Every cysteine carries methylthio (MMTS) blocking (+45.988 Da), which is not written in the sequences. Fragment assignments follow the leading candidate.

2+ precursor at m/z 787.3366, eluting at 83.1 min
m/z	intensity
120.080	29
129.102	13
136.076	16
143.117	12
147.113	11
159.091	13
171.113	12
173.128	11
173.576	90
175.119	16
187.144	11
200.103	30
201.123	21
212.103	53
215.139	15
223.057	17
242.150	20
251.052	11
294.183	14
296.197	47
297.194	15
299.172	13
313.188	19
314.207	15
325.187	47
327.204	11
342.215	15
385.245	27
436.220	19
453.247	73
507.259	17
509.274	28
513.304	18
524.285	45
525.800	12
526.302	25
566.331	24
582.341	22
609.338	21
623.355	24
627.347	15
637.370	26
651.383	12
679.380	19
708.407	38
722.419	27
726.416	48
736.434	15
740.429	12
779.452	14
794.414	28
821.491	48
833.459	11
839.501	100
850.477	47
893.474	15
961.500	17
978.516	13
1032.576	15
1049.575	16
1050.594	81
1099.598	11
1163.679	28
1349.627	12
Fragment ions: {"y1": 147.113, "y2": 294.183, "y4": 509.274, "y6": 679.380, "y7": 794.414, "y8": 893.474, "b2": 251.052, "y1-H2O": 129.102, "a2": 223.057, "immonium F": 120.080, "immonium W": 159.091}
Putative peptide: TCEDWVDGISQFK
Confidence in the match: fairly high
Mods: only the fixed ones
Molecular formula: C68H100N16O23S2
Explained intensity: 12%
Bonds covered: 7 of 12
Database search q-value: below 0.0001
Measured neutral mass: 1572.659 Da

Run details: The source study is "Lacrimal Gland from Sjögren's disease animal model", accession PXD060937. Material from Mus musculus was analysed. Lacrimal glands lysed in 8 M urea buffer, sonicated; 200 µg protein digested with trypsin/Lys-C on S-Trap; nanoLC (C18, 120 min gradient) on Orbitrap Fusion, DDA top-20 HCD, label-free quantitation. Sample conditions: material: lacrimal gland; strain: NOR/LtJ (NOD-derived); health: Sjögren's disease model (dry eye); time: 38 weeks of age; extract: urea lysate, S-Trap tryptic digest. Digest: trypsin. Spectra were recorded on Orbitrap Fusion ETD using HCD fragmentation.